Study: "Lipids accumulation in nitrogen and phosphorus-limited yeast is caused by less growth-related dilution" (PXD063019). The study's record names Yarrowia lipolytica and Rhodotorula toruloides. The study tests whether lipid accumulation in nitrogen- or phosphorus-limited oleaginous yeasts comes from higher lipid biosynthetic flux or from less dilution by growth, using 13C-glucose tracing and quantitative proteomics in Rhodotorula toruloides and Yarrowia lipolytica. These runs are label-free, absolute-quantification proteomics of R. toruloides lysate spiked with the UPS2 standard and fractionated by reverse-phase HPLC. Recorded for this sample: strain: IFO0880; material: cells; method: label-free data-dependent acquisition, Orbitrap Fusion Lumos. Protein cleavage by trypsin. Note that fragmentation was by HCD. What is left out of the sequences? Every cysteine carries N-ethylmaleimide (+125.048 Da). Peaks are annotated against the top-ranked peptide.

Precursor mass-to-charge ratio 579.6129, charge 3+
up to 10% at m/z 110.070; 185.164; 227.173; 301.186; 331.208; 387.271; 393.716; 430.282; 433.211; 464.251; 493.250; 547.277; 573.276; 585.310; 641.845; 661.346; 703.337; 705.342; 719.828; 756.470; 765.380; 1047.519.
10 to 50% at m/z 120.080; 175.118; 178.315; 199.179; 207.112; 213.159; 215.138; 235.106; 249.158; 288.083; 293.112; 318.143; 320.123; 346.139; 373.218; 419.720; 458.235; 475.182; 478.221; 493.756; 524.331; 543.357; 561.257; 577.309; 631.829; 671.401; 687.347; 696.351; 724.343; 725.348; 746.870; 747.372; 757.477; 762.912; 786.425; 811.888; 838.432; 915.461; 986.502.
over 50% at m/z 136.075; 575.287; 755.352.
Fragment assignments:
ion	m/z
y9++	575.287
imm Y	136.075
y8++	493.756
YE internal	293.112
y10++	631.829
y8	986.502
imm F	120.080
b4	475.182
y6	786.425
y7	915.461
y7++	458.235
y1	175.118
b3	346.139
y11-H2O++	687.347
a3	318.143
y4	524.331
IV internal	213.159
AY internal	235.106
AY-CO internal	207.112
y5	671.401
y11++	696.351
IV-CO internal	185.164
imm H	110.070
y3	387.271
y6++	393.716
Proposed peptide: (pyro)-EAYELYAEDFHIVR
P(correct): 75%
Neutral mass: 1735.817 Da